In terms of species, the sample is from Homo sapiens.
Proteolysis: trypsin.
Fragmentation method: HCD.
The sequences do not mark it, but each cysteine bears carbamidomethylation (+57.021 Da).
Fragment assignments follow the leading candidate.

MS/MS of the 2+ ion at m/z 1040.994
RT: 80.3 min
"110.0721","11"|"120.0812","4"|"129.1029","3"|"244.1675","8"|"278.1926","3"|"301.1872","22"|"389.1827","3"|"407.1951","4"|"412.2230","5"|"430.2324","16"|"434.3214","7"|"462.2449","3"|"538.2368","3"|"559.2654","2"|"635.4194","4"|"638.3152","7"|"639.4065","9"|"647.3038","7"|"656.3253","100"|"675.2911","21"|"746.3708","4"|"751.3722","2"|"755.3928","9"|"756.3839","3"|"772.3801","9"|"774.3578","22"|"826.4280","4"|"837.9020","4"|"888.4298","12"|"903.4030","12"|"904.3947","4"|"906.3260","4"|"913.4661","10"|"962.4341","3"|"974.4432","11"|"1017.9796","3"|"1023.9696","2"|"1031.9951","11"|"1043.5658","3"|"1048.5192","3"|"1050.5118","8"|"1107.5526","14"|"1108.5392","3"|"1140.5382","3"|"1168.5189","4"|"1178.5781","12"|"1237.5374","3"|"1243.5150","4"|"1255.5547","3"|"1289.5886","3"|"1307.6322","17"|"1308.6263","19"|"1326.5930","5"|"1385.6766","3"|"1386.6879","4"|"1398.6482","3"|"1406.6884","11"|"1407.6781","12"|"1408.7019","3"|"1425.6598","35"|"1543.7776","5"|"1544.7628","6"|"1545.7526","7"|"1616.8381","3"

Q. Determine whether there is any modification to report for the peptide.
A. No, there is none to report.

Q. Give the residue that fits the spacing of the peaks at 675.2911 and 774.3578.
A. A gap of 99.0667 fits valine (V), residue mass 99.0684.

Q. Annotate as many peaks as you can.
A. 244.1675 [y2]; 301.1872 [y3]; 430.2324 [y4]; 559.2654 [y5]; 656.3253 [y6]; 755.3928 [y7]; 826.4280 [y8]; 913.4661 [y9]; 1050.5118 [y10]; 1107.5526 [y11]; 1178.5781 [y12]; 1307.6322 [y13]; 1406.6884 [y14]; 1543.7776 [y15]; 772.3801 [y15++]; 837.9020 [y16++]; 888.4298 [y17++]; 407.1951 [b4]; 538.2368 [b5]; 675.2911 [b6]; 774.3578 [b7]; 903.4030 [b8]; 974.4432 [b9]; 1168.5189 [b11]; 1255.5547 [b12]; 1326.5930 [b13]; 1425.6598 [b14]; 129.1029 [y1-H2O]; 412.2230 [y4-H2O]; 638.3152 [y6-H2O]; 1289.5886 [y13-H2O]; 389.1827 [b4-H2O]; 1237.5374 [b12-H2O]; 746.3708 [a7]; 1031.9951 [parent-H2O++]; 110.0721 [imm H]; 120.0812 [imm F]; 1308.6263 [y13 isotope]

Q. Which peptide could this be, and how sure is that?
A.
- SAFTMHVEAGHSAVPEEGPK [99%]

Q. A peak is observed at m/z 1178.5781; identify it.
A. m/z 1178.5781, ion y12, the last 12 residues (AGHSAVPEEGPK), charge 1+.

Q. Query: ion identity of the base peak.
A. The ion y6 gives the peak at m/z 656.3253; it corresponds to the last 6 residues (PEEGPK), charge 1+.

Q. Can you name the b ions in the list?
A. b4, b5, b6, b7, b8, b9, b11, b12, b13 and b14.

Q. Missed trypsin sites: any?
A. No missed cleavages.